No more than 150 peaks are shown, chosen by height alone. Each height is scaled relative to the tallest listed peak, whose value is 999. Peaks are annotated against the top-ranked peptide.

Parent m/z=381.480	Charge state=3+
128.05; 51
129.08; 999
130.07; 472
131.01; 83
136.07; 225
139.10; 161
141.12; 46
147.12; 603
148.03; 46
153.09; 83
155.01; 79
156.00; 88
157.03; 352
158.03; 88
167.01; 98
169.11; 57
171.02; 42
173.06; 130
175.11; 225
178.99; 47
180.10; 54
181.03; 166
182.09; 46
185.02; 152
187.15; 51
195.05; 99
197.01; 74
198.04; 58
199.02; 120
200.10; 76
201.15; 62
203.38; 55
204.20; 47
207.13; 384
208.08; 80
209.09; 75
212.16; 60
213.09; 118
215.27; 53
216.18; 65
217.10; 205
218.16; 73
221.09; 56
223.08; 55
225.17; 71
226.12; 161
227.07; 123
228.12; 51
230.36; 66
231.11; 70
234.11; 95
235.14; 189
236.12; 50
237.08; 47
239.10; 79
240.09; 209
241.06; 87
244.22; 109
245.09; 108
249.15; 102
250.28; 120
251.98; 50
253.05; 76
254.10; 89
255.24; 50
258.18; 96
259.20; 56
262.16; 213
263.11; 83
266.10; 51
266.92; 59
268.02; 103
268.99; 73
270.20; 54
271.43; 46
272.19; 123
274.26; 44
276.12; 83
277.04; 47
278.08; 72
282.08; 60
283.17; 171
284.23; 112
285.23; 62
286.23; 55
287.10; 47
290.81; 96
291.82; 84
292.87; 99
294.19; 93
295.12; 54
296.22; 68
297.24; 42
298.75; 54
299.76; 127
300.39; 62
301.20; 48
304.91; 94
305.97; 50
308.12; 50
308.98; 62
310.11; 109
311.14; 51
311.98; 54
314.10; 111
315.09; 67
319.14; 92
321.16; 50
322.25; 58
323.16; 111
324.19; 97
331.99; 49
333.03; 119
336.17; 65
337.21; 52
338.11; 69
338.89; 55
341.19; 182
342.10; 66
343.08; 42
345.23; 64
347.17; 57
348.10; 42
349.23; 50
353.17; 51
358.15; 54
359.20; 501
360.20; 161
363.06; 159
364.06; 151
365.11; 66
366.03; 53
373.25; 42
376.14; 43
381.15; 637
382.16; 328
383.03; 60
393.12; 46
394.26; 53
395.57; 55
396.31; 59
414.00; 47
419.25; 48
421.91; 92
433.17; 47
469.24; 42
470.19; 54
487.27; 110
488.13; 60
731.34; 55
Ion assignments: 147.12: y1; 262.16: y2; 359.20: y3; 487.27: y4; 731.34: y6; 283.17: b2; 129.08: y1-H2O; 185.02: b2-H3PO4; 314.10: b3-H3PO4; 244.22: y4++ or y2-H2O; 360.20: y3 iso1
Leading candidate: S[Phospho]DEDEKPDK - almost certain
Modifications: phosphorylation on S1
Molecular formula: C42H68N11O24P
Monoisotopic mass: 1141.4176 Da
Explained intensity: 20%
Bonds covered: 6 of 8
Source protein: Transcription elongation factor A protein-like 3 (Tceal3, Q8R0A5)
Position in protein: 30-38

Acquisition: The sample derives from Mus musculus. Mass spectrometer: Orbitrap Fusion Lumos. Fragment m/z values are accurate only to about 0.5.